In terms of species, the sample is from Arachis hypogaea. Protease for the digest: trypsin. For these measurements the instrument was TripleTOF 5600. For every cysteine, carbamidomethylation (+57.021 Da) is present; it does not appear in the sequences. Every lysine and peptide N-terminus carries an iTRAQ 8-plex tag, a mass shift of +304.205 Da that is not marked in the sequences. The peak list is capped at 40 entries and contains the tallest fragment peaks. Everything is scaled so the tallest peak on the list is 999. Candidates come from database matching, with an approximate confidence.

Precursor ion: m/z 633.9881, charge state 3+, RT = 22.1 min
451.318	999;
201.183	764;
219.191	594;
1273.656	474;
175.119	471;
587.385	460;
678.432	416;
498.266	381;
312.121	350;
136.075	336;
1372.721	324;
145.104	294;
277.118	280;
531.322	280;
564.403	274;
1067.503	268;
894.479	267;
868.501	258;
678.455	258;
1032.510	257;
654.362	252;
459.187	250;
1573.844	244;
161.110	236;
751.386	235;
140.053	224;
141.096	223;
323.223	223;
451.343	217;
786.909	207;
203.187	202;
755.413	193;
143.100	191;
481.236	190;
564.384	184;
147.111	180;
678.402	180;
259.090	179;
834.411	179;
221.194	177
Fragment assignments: {"175.119": "y1", "531.322": "y5", "678.402": "y6", "834.411": "b5", "894.479": "y8"}
What it could be: {"VEDGETADTFIVSGR": "fairly confident, 90%"}
Modifications: only the fixed ones; Chemical formula: C74[13C]7H130N21[15N]O30; Precursor error: -5.5 ppm; Intensity explained: 11%; Bond coverage: 5 of 14; Precursor neutral mass: 1898.942 Da; Order taken from the database: V1-E5, T6-A7, D8-T9, I11-G14